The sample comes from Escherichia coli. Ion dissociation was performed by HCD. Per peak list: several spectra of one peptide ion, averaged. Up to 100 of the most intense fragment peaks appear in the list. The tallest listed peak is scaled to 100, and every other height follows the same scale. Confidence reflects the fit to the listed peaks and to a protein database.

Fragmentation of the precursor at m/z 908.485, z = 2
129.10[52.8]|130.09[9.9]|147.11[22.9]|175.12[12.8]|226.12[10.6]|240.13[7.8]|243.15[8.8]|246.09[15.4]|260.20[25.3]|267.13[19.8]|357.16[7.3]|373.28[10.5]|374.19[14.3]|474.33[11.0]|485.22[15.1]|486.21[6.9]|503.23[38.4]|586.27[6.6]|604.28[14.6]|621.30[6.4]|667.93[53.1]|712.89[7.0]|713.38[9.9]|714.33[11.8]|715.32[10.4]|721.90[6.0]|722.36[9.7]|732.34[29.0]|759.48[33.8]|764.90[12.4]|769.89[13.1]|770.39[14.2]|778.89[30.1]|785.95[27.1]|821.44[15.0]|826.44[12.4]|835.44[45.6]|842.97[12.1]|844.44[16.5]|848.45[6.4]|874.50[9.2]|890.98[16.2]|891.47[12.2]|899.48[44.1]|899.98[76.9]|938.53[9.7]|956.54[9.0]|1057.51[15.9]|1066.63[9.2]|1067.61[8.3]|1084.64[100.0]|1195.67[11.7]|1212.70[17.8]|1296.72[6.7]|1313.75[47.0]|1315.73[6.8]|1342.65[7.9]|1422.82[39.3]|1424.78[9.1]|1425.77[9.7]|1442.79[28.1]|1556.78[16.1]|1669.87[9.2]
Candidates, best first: {"MNKETQPIDRETLLK": "99%"}
PTMs: none
Elemental formula: C77H134N22O26S
Matched intensity: 78%
Bonds covered: 12 of 14
Protein: Protein YciN (yciN, P0AB61)
Position in protein: 1-15
Organism: Escherichia coli
Fragment matches: y1-H2O = 129.10; y1-NH3 = 130.09; y1 = 147.11; int(QP) = 226.12; int(NK) = 243.15; b2 = 246.09; y2 = 260.20; b3-NH3 = 357.16; y3 = 373.28; b3 = 374.19; y4 = 474.33; b4-H2O = 485.22; b4 = 503.23; b5-H2O = 586.27; b5 = 604.28; y12-H2O²⁺ = 712.89; b6-H2O = 714.33; b6-NH3 = 715.32; y12²⁺ = 721.90; b6 = 732.34; y6 = 759.48; b13-H2O²⁺ = 769.89; b13-H2O²⁺ M+1 = 770.39; b13²⁺ = 778.89; y13²⁺ = 785.95; b14-H2O²⁺ = 826.44; b14²⁺ = 835.44; y14²⁺ = 842.97; y7 = 874.50; parent-H2O²⁺ = 899.48; parent-NH3²⁺ = 899.98; b9 = 1057.51; y9-H2O = 1066.63; y9-NH3 = 1067.61; y9 = 1084.64; y10-NH3 = 1195.67; y10 = 1212.70; y11-NH3 = 1296.72; y11 = 1313.75; b11 = 1342.65; y12-H2O = 1424.78; y12-NH3 = 1425.77; y12 = 1442.79; b13 = 1556.78; b14 = 1669.87